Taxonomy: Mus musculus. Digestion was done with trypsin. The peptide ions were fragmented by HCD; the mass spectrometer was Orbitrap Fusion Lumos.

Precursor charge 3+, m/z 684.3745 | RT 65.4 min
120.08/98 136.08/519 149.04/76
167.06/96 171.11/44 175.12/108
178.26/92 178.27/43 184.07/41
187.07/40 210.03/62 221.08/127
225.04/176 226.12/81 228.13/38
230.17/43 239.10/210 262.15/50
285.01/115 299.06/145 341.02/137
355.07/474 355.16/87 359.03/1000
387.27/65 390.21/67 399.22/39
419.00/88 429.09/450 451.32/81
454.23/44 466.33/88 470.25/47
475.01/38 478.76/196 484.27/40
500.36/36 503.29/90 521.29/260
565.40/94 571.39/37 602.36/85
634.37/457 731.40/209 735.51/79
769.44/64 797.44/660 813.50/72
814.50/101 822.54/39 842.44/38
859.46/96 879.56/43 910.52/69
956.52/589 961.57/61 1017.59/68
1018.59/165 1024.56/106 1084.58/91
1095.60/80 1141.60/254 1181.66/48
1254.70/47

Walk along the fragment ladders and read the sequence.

The uncharged mass of the precursor at m/z 684.3745 (3+) is 2050.102 Da.

We read the y series from the C-terminus, starting from water plus a proton (19.018):
y1 175.12: +156.10 = R
y2 262.15: +87.03 = S
y3 390.21: +128.06 = Q
y4 503.29: +113.08 = L/I
y5 602.36: +99.07 = V
y6 731.40: +129.04 = E
y7 859.46: +128.06 = Q
y8 956.52: +97.06 = P
y(n) 1084.58: +128.06 = a gap that fits Q, or A + G (order open)
y(n) 1141.60: +57.02 = G
Whole peptide (MH+) minus the last y ion: 909.51 = residues left unassigned

The b series is read from the N-terminus and starts from a proton (1.007):
b2 521.29: +520.28 = a gap that fits D + T, or E + S, after taking off the terminal +304.21 (order open)
b3 634.37: +113.08 = L/I
b4 797.44: +163.07 = Y
b5 910.52: +113.08 = L/I
b(n) 1024.56: +114.04 = maybe N, or G + G
b(n) 1095.60: +71.04 = A

Across the two ladders, b 1024.56 to the complement of y 1084.58: 57.02 = G

Partial sequence: [gap 520.28]LYLGGAPQEVLQSR. L is written for L/I.

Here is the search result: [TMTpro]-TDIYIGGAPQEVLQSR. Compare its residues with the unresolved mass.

520.28: [TMTpro]-TD, 520.282 by calculation
The whole peptide comes to 2050.102 Da, against 2050.102 measured.

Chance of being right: 99%
Peak labels: 797.44 is b4, 956.52 is y8, 136.08 is immonium Y, 634.37 is b3, 521.29 is b2, 1141.60 is y11, 731.40 is y6, 478.76 is y8++, 175.12 is y1, 1024.56 is b7, 859.46 is y7, 1084.58 is y10, 503.29 is y4, 355.16 is PQE internal, 602.36 is y5, 226.12 is PQ internal, 1095.60 is b8, 910.52 is b5, 390.21 is y3, 769.44 is a4, 262.15 is y2, 470.25 is y8-NH3++, 454.23 is PQEV internal, 171.11 is IG internal, 842.44 is y7-NH3, 228.13 is IGG internal